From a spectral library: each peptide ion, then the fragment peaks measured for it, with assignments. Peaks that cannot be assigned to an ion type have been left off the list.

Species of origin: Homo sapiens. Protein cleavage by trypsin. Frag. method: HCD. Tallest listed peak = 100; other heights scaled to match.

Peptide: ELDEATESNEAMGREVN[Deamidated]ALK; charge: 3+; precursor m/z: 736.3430
102.055 = 20 = a1, 129.102 = 21 = y1-H2O, 130.086 = 9 = y1-NH3, 147.113 = 22 = y1, 201.087 = 6 = int EA, 201.123 = 11 = int LD-CO
215.139 = 79 = a2, 217.082 = 11 = int ES, 225.123 = 28 = b2-H2O, 229.118 = 6 = int LD, 231.097 = 6 = int TE, 243.134 = 22 = b2
245.077 = 57 = int DE, 260.197 = 10 = y2, 316.114 = 22 = int DEA, 331.234 = 26 = y3, 340.150 = 36 = b3-H2O, 358.161 = 8 = b3
446.262 = 5 = y4, 469.193 = 18 = b4-H2O, 540.231 = 8 = b5-H2O, 641.277 = 6 = b6-H2O, 666.833 = 10 = y12 2+, 710.349 = 45 = y13 2+
765.865 = 6 = y14-H2O 2+, 766.366 = 8 = y14-H2O 2+ isotope, 774.870 = 42 = y14 2+, 816.392 = 6 = y15-H2O 2+, 825.394 = 100 = y15 2+, 851.906 = 12 = y16-H2O 2+
860.912 = 76 = y16 2+, 916.430 = 9 = y17-H2O 2+, 925.434 = 23 = y17 2+, 973.946 = 5 = y18-H2O 2+, 974.443 = 9 = y18-NH3 2+, 982.948 = 62 = y18 2+
Probability correct: 0.95

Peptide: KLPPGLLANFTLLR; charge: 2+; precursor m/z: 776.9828
120.083 = 1 = imm. F, 155.082 = 2 = int PG, 175.119 = 4 = y1, 224.176 = 2 = b2-H2O, 252.136 = 1 = int PPG, 268.166 = 4 = int PGL
365.219 = 3 = int LPPG, 381.251 = 1 = int PGLL, 478.305 = 2 = int PPGLL, 502.335 = 2 = y4, 607.867 = 13 = y11 2+, 647.885 = 1 = y12-NH3 2+
649.401 = 2 = y5, 656.393 = 100 = y12 2+, 763.445 = 4 = y6, 834.484 = 8 = y7, 947.568 = 7 = y8, 1060.652 = 2 = y9
1117.675 = 6 = y10, 1214.726 = 16 = y11, 1311.780 = 8 = y12
Probability correct: 0.99

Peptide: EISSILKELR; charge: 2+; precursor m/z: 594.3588
173.130 = 9 = int IS-CO, 175.121 = 9 = y1, 201.126 = 3 = int IS, 215.141 = 82 = a2, 225.125 = 9 = b2-H2O, 243.136 = 17 = b2
288.159 = 4 = int ISS, 288.206 = 37 = y2, 312.158 = 12 = b3-H2O, 386.264 = 3 = y6 2+, 399.191 = 10 = b4-H2O, 417.251 = 13 = y3
429.778 = 7 = y7 2+, 473.294 = 41 = y8 2+, 512.279 = 7 = b5-H2O, 529.839 = 11 = y9 2+, 545.346 = 32 = y4, 585.354 = 61 = precursor-H2O 2+
658.431 = 52 = y5, 771.514 = 18 = y6, 858.550 = 25 = y7, 882.502 = 7 = b8-H2O, 900.513 = 3 = b8, 945.580 = 100 = y8
Probability correct: 0.99

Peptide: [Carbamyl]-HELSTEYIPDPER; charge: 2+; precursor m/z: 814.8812
102.055 = 2 = imm. E, 110.072 = 42 = imm. H, 153.077 = 24 = a1, 158.092 = 2 = y1-NH3, 175.119 = 33 = y1, 181.072 = 30 = b1
227.102 = 2 = int PE, 310.114 = 33 = b2, 383.202 = 3 = y3-H2O, 384.186 = 7 = y3-NH3, 401.214 = 100 = y3, 423.198 = 3 = b3
596.263 = 2 = y5-NH3, 613.293 = 13 = y5, 726.372 = 3 = y6, 889.438 = 8 = y7, 1119.522 = 7 = y9, 1206.566 = 12 = y10
Probability correct: 0.99